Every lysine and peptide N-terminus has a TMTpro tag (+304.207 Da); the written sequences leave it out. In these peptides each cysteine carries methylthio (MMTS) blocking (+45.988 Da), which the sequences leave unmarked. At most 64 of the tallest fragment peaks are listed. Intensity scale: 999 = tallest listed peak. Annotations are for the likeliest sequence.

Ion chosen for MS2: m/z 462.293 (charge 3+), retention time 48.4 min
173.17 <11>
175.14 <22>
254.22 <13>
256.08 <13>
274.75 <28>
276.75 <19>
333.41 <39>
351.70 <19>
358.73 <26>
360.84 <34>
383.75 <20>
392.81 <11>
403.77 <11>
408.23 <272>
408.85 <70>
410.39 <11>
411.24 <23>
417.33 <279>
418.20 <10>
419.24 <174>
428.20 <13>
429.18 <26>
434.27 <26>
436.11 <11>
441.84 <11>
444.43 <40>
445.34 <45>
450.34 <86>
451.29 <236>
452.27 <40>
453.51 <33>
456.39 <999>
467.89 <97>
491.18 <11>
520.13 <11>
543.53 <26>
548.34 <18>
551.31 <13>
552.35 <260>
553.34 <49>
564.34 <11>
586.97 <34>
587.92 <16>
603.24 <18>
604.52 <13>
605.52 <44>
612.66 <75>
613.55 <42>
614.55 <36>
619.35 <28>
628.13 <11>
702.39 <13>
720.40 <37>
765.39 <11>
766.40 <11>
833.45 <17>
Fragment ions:
- y1, 451.29
- y2, 552.35
- y3(2+), 333.41
- b3, 619.35
- b4, 720.40
- b4(2+), 360.84
- b5(2+), 417.33
- b6(2+), 467.89
- y1-17, 434.27
- b5-18(2+), 408.23
- precursor-18(3+), 456.39
- y1 iso1, 452.27
- y2 iso1, 553.34
Peptide matches:
1) SQVTLTK [95%]
Mods: only the fixed ones
Chemical formula: C49[13C]14H111N11[15N]4O18
Explained intensity: 67%
Bonds covered: 4 of 6
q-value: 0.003
Protein match: Protein SON (SON, P18583)
Protein positions: 2167-2173
Species: Homo sapiens
Precursor neutral mass: 1383.857 Da

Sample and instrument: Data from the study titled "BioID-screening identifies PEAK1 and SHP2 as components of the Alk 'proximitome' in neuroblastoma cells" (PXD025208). The sample material stems from Homo sapiens. Sample conditions: strain: neuroblastoma cell line expressing inducible ALK-BirA*; material: cells; extract: streptavidin pull-down of biotinylated proteins. Digestion protease: trypsin. The spectra come from Orbitrap Fusion Lumos, and fragmentation was by CID. The fragment scans are low resolution (about ±0.5 m/z).